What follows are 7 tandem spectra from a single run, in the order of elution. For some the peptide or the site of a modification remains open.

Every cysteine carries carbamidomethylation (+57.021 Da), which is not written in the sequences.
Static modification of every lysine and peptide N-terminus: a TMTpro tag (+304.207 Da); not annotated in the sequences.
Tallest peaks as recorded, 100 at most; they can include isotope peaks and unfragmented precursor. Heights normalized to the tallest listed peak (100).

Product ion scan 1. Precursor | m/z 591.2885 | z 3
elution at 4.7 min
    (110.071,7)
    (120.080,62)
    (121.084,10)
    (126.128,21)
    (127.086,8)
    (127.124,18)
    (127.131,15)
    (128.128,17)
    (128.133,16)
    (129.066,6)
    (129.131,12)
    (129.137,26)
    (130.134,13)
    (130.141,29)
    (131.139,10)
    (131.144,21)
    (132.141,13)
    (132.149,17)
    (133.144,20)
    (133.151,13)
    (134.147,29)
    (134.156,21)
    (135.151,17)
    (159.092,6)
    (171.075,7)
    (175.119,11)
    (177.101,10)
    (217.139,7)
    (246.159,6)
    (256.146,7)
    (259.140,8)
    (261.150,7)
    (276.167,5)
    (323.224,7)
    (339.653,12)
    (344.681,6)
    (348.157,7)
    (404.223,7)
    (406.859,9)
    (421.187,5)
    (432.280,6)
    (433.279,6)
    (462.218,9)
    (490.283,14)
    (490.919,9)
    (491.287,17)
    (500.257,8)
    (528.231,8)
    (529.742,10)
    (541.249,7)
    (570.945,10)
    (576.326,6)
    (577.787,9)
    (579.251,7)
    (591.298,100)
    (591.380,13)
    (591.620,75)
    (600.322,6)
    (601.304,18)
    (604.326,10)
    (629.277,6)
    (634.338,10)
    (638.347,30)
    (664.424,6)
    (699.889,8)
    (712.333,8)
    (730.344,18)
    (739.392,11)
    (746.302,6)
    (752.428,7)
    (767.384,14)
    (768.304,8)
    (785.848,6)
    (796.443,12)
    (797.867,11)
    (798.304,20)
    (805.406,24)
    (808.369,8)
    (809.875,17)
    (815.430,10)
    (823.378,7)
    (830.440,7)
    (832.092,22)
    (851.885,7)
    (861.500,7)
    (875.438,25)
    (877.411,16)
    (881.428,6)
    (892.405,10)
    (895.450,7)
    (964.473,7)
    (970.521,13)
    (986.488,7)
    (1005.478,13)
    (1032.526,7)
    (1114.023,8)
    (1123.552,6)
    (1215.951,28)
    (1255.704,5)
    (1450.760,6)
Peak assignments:
y1 175.119
y2 276.167
y3 404.223
y6 601.304
y7 730.344
y8 877.411
y10 1005.478
b2 491.287
b3 638.347
b4 767.384
b6 895.450
y2-NH3 259.140
y5-H2O 500.257
y7-H2O 712.333
a4 739.392
internal FEA 348.157
imm. F 120.080
reporter 126.128
reporter 127.124
reporter 127.131
reporter 128.128
reporter 128.133
reporter 129.131
reporter 129.137
reporter 130.134
reporter 130.141
reporter 131.139
reporter 131.144
reporter 132.141
reporter 132.149
reporter 133.144
reporter 133.151
reporter 134.147
reporter 134.156
reporter 135.151
imm. F 13C 121.084
Plausible peptides:
  GEFEAGFET(-h2o)GGQTR (45%)

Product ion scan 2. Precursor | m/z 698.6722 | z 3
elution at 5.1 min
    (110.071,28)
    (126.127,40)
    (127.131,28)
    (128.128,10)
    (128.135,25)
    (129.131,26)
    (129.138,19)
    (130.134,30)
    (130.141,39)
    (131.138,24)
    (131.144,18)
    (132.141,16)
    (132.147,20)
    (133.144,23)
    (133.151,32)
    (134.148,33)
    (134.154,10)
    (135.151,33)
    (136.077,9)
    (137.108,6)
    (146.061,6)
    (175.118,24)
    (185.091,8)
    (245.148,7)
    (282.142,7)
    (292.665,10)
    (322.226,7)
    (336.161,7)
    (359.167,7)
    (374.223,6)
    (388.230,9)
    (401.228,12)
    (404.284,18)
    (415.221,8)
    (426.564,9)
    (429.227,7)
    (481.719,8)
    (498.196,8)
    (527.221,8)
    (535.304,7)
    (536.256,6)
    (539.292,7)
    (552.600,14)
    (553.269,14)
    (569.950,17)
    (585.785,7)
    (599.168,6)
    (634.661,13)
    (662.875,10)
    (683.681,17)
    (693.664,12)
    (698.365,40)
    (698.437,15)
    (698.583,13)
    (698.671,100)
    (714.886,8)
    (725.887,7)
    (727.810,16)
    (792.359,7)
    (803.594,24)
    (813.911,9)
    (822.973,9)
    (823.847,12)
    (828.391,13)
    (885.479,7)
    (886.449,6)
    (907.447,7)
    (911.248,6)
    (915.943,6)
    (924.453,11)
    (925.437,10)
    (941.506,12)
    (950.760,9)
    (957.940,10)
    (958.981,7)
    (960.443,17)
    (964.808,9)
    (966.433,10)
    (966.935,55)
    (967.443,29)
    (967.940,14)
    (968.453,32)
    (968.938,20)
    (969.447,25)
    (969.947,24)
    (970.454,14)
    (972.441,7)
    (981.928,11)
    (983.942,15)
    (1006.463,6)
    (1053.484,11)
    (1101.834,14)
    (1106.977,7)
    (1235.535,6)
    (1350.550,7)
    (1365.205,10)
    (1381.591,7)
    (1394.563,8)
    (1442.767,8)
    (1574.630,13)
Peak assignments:
y1 175.118
y4 553.269
y7 924.453
y8 1053.484
y11++ 727.810
b1 404.284
b7++ 585.785
b11++ 828.391
b13++ 960.443
y4-NH3 536.256
y10-NH3 1350.550
y12-NH3 1574.630
precursor+++ 698.671
imm. H 110.071
imm. Y 136.077
reporter 126.127
reporter 127.131
reporter 128.128
reporter 128.135
reporter 129.131
reporter 129.138
reporter 130.134
reporter 130.141
reporter 131.138
reporter 131.144
reporter 132.141
reporter 132.147
reporter 133.144
reporter 133.151
reporter 134.148
reporter 134.154
reporter 135.151
Plausible peptides:
  VVHSYEELEENYTR + a sodium ion in place of a proton (+21.982 Da) (site open) (90%)

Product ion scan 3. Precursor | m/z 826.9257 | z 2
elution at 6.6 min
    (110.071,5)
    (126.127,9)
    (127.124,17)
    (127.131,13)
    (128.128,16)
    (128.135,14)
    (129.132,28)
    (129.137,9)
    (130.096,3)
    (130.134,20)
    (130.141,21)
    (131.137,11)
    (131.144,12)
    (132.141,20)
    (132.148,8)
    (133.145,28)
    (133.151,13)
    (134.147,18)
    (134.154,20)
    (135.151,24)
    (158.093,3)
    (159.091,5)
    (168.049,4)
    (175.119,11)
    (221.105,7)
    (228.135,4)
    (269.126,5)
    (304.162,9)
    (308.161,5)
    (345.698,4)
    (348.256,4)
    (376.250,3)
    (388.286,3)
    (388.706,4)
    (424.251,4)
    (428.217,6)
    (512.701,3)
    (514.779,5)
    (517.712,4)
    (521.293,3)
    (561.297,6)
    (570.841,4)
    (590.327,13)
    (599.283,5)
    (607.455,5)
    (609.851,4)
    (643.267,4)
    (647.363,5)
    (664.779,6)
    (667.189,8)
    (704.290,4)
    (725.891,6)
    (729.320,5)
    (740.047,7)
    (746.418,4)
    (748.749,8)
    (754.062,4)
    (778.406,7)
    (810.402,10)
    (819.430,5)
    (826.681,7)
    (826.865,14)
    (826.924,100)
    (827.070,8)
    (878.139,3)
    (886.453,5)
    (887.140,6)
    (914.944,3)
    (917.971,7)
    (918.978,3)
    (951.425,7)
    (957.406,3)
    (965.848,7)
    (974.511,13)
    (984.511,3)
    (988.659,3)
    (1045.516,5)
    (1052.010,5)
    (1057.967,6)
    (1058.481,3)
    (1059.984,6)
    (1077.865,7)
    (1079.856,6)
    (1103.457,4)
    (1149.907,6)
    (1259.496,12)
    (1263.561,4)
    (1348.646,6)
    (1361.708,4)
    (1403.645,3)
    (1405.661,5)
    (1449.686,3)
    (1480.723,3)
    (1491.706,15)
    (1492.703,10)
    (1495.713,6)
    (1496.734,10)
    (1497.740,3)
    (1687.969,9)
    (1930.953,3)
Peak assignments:
y1 175.119
y2 304.162
y8 974.511
b1 376.250
b5 778.406
y1-NH3 158.093
a1 348.256
precursor++ 826.924
reporter 126.127
reporter 127.124
reporter 127.131
reporter 128.128
reporter 128.135
reporter 129.132
reporter 129.137
reporter 130.134
reporter 130.141
reporter 131.137
reporter 131.144
reporter 132.141
reporter 132.148
reporter 133.145
reporter 133.151
reporter 134.147
reporter 134.154
reporter 135.151
Plausible peptides:
  AGMDVELTVEER (85%)

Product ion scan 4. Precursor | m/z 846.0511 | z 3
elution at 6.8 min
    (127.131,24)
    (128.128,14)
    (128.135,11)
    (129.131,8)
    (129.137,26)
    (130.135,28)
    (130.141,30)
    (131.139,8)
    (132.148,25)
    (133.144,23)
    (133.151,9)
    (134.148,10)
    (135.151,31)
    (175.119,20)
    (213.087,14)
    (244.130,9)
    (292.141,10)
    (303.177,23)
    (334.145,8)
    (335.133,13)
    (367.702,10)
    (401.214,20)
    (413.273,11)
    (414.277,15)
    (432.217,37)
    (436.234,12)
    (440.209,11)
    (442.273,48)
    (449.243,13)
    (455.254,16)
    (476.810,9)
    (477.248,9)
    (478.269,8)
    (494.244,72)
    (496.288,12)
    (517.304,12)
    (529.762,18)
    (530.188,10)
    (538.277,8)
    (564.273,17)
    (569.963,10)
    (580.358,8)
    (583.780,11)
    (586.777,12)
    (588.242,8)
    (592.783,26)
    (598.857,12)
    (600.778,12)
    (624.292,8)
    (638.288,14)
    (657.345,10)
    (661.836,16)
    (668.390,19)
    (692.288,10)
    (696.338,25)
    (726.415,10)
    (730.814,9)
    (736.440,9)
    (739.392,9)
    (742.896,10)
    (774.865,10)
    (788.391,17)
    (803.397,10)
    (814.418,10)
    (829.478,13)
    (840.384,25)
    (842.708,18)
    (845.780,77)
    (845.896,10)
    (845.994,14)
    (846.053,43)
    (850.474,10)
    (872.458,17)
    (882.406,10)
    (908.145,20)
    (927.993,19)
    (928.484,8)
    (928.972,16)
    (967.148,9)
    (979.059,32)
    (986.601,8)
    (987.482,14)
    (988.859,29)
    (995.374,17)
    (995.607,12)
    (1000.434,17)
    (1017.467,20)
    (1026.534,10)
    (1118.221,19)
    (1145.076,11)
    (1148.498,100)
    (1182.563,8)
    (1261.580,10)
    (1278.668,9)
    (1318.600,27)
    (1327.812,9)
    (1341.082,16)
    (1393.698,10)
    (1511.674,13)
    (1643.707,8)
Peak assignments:
y1 175.119
y2 303.177
y3 432.217
y6 788.391
y8 1017.467
y9 1148.498
y10 1261.580
y11 1318.600
b1 442.273
b4++ 401.214
b5 872.458
b6 987.482
b6++ 494.244
b7++ 529.762
b9++ 638.288
y8-NH3 1000.434
y12-H2O++ 730.814
b8-H2O++ 600.778
a1 414.277
precursor-NH3+++ 840.384
precursor+++ 846.053
reporter 127.131
reporter 128.128
reporter 128.135
reporter 129.131
reporter 129.137
reporter 130.135
reporter 130.141
reporter 131.139
reporter 132.148
reporter 133.144
reporter 133.151
reporter 134.148
reporter 135.151
Plausible peptides:
  HPDFADACGLMNN(deam)NIEEQR (85%)
  HPDFADACGLMN(deam)NNIEEQR (10%)

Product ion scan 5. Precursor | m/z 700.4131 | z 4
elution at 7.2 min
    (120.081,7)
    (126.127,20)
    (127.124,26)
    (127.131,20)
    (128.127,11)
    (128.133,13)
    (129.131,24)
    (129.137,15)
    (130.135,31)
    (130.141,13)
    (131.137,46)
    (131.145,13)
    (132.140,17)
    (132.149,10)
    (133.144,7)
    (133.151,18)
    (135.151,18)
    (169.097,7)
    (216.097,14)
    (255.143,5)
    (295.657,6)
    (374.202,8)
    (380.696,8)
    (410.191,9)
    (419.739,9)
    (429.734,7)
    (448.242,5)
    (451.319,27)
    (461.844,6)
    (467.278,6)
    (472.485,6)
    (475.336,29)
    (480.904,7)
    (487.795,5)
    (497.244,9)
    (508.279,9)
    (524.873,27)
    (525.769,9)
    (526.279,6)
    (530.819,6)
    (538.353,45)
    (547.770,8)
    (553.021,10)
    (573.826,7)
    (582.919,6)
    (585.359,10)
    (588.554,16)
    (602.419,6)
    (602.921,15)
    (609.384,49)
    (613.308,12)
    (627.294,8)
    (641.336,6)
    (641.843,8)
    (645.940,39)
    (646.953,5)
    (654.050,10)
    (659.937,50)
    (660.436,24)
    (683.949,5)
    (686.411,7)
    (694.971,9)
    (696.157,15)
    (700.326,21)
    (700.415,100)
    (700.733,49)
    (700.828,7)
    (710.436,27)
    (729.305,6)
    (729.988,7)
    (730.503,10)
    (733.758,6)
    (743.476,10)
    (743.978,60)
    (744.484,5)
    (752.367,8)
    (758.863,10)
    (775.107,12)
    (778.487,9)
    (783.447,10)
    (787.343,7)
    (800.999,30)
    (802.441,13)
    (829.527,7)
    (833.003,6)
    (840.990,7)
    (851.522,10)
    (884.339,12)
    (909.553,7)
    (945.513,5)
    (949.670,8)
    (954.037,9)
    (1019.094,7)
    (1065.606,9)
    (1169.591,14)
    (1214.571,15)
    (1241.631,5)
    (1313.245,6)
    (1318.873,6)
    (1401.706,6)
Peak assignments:
y1 451.319
y2 538.353
y3 609.384
y4 710.436
b3 949.670
b3++ 475.336
b4++ 524.873
b6++ 602.921
b7 1318.873
b7++ 659.937
b9++ 743.978
b10++ 800.999
b11++ 851.522
precursor-NH3++++ 696.157
precursor++++ 700.415
reporter 126.127
reporter 127.124
reporter 127.131
reporter 128.127
reporter 128.133
reporter 129.131
reporter 129.137
reporter 130.135
reporter 130.141
reporter 131.137
reporter 131.145
reporter 132.140
reporter 132.149
reporter 133.144
reporter 133.151
reporter 135.151
b7++ 13C 660.436
b9++ 13C 744.484
Plausible peptides:
  KVIVVGNPANTNCLTASK (99%)

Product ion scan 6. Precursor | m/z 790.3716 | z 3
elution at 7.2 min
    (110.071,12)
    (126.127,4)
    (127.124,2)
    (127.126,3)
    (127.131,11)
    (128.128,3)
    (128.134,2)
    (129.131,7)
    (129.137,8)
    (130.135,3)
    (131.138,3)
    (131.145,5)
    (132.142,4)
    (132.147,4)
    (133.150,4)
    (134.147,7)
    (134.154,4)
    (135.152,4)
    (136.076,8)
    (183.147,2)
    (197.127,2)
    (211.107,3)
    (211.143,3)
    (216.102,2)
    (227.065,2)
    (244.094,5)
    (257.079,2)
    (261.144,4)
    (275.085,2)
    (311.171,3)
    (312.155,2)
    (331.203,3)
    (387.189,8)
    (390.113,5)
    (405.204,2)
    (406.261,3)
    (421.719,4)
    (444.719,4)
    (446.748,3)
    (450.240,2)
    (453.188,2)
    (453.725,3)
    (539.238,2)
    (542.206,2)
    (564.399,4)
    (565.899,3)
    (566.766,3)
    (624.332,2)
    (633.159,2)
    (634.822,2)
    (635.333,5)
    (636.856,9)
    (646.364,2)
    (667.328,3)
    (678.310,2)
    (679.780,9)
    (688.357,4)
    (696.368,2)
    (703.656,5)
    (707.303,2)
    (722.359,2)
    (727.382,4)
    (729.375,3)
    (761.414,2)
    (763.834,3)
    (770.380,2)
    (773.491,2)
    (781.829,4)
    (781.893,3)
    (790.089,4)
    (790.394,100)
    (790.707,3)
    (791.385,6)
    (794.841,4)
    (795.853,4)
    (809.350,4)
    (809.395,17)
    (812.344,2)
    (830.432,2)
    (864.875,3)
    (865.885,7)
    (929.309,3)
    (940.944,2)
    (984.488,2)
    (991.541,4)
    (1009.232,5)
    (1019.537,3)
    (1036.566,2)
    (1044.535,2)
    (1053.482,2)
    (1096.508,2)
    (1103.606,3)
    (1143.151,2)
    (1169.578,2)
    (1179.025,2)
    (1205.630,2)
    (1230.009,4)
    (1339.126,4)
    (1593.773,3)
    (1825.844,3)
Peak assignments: none
Plausible peptides: no peptide assigned

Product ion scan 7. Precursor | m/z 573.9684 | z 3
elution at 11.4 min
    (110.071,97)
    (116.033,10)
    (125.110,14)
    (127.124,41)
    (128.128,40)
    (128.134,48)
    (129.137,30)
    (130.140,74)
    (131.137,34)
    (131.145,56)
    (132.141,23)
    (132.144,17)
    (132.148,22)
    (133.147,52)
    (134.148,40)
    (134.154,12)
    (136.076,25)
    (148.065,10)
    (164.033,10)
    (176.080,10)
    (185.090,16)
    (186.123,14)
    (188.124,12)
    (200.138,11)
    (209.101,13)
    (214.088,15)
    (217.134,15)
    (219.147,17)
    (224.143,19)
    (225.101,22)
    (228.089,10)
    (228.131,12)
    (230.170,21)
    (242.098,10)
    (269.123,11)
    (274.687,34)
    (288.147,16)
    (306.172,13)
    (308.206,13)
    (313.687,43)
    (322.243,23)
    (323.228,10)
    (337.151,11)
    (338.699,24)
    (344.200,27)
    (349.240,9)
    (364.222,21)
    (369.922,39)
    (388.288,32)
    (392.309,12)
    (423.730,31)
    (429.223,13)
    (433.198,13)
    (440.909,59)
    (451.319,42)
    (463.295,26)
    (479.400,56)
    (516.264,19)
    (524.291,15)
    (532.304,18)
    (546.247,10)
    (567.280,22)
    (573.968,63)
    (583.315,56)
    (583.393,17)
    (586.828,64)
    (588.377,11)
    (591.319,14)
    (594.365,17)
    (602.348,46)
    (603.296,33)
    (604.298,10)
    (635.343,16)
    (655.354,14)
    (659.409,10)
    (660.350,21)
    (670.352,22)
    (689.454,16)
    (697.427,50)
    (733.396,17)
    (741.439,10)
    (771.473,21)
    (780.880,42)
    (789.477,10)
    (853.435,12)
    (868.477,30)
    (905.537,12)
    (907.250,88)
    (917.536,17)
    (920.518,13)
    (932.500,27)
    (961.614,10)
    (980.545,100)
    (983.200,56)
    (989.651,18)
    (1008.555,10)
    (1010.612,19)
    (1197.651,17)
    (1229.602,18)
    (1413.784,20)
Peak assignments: none
Plausible peptides: not identified

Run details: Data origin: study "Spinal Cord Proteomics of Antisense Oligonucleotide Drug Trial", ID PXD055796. In terms of species, the sample is from Homo sapiens. Digested with trypsin. The instrument was Orbitrap Astral, and the fragmentation method was HCD.